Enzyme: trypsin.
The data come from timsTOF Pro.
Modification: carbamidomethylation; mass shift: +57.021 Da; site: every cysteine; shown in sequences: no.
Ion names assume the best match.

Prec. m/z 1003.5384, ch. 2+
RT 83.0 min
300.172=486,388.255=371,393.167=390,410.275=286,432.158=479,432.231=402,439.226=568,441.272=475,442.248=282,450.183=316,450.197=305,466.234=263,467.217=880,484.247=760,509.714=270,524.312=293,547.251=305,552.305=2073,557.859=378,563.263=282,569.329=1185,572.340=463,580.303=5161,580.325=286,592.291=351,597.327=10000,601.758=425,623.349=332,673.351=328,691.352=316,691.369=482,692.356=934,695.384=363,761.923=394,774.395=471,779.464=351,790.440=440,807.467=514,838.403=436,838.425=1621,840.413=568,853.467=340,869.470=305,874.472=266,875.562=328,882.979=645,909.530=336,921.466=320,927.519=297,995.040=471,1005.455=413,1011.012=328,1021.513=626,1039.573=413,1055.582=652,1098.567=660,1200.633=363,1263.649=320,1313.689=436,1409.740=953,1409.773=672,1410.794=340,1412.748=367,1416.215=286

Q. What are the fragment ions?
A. y3 388.255, b5-H2O 466.234, b5-NH3 467.217, b5 484.247, internal PITFL 572.340, b6-NH3 580.303, b6 597.327, y6-H2O 673.351, y6 691.369, y13^2 761.923, b8-NH3 790.440, b8 807.467, y7 838.425, y15-NH3^2 874.472, y15^2 882.979, parent-NH3^2 995.040, b10 1055.582, y9 1098.567, y12 1409.773

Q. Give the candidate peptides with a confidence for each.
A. AGLQNLPITFLFSDTQIK
ID confidence: near certain

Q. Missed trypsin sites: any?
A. No missed sites.

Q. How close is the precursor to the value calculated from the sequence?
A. m/z calculated: 1003.5515. Resulting error: -13.0 ppm.

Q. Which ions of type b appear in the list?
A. b5, b6, b8 and b10.

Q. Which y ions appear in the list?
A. y3, y6, y7, y9, y12, y13 and y15.